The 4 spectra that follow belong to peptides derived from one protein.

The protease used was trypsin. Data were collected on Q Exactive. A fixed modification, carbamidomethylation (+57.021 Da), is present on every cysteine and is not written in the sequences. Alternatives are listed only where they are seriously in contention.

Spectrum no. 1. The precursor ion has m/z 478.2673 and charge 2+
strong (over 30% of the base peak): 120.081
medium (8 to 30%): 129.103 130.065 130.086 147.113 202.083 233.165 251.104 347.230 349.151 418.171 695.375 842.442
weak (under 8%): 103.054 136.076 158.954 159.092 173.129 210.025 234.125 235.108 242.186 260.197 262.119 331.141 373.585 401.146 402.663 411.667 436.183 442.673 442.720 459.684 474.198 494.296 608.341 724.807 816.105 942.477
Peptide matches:
1) LFSNFSLK - confident
Assignments:
m/z 120.081: immonium F
m/z 129.103: y1-H2O
m/z 130.086: y1-NH3
m/z 147.113: y1
m/z 202.083: int. SN
m/z 233.165: a2
m/z 234.125: int. NF-CO
m/z 235.108: int. FS
m/z 242.186: y2-H2O
m/z 260.197: y2
m/z 262.119: int. NF
m/z 331.141: int. FSN-H2O
m/z 347.230: y3
m/z 349.151: int. FSN
m/z 436.183: int. SNFS
m/z 494.296: y4
m/z 608.341: y5
m/z 695.375: y6
m/z 842.442: y7

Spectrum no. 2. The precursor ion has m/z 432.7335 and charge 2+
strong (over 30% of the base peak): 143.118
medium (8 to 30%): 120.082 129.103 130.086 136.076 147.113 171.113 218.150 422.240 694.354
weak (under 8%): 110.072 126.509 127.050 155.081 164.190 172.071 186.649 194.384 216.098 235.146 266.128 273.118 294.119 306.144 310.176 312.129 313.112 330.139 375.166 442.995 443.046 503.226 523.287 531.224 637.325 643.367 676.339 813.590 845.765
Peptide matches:
1) GLGNTGFAK - confident
Assignments:
m/z 120.082: immonium F
m/z 129.103: y1-H2O
m/z 130.086: y1-NH3
m/z 143.118: a2
m/z 147.113: y1
m/z 171.113: b2
m/z 172.071: int. GN
m/z 216.098: int. NT
m/z 218.150: y2
m/z 273.118: int. GNT
m/z 306.144: int. TGF
m/z 330.139: int. GNTG
m/z 422.240: y4
m/z 523.287: y5
m/z 637.325: y6
m/z 676.339: y7-H2O
m/z 694.354: y7

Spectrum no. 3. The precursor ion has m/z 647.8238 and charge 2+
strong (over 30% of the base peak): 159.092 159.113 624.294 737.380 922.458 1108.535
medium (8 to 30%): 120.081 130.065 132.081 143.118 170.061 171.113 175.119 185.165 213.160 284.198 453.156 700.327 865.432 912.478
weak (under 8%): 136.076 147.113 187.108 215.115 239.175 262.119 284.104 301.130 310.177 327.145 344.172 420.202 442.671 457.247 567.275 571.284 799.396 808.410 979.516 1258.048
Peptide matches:
1) SVWGGALGFGMGR - confident
Assignments:
m/z 120.081: immonium F
m/z 143.118: int. LG-CO
m/z 159.092: immonium W
m/z 159.113: a2
m/z 171.113: int. LG
m/z 175.119: y1
m/z 187.108: b2
m/z 215.115: y2-NH3
m/z 262.119: int. GFG
m/z 301.130: int. WGG
m/z 420.202: y4
m/z 567.275: y5
m/z 624.294: y6
m/z 737.380: y7
m/z 808.410: y8
m/z 865.432: y9
m/z 922.458: y10
m/z 1108.535: y11

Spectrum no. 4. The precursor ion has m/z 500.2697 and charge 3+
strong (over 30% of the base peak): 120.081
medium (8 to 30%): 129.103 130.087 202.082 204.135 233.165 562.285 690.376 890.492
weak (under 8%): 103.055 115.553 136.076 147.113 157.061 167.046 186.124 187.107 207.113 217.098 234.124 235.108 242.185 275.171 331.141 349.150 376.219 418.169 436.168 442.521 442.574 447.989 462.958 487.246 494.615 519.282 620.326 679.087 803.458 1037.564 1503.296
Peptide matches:
1) LFSNFSLKGETAGK - confident
Assignments:
m/z 120.081: immonium F
m/z 129.103: y1-H2O
m/z 130.087: y1-NH3
m/z 147.113: y1
m/z 186.124: y2-H2O
m/z 187.107: y2-NH3
m/z 202.082: int. SN
m/z 204.135: y2
m/z 207.113: int. FS-CO
m/z 217.098: int. FS-H2O
m/z 233.165: a2
m/z 235.108: int. FS
m/z 242.185: int. LK
m/z 275.171: y3
m/z 331.141: int. FSN-H2O
m/z 349.150: int. FSN
m/z 376.219: y4
m/z 487.246: y5-H2O
m/z 519.282: y10^2
m/z 562.285: y6
m/z 690.376: y7
m/z 803.458: y8
m/z 890.492: y9
m/z 1037.564: y10

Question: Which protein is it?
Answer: Amino acid carrier protein (HMPREF9195_00953, A0AA87TF55, Treponema medium).

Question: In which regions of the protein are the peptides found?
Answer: LFSNFSLK (55-62), LFSNFSLKGETAGK (55-68), GLGNTGFAK (149-157), SVWGGALGFGMGR (263-275).

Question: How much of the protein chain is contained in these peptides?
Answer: Coverage: 36 of 473 residues, 8%.